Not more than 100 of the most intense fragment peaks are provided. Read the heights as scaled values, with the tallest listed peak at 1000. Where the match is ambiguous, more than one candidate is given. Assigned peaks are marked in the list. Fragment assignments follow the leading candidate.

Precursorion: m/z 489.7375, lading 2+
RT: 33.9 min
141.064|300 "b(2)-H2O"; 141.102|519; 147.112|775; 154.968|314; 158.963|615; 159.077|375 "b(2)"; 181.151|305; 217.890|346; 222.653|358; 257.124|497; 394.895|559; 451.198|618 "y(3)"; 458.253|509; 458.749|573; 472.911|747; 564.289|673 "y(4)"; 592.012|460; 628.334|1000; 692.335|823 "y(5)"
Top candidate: ASQQLEM(ox)R [confident, 99%]
Modifications: oxidation on M7
Theoretical neutral mass: 977.4600 Da
Cleavages seen: 4 of 7
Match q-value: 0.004
Protein: Adventurous gliding motility protein U (B9G79_11430, A0A1Z3N9J3)
Measured neutral mass: 977.460 Da

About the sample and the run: Sample details: organism: Bdellovibrio bacteriovorus; material: cells; extract: whole cell extract; method: Q Exactive, HCD, 120 min gradient. Digest: trypsin. Which fragmentation method? HCD.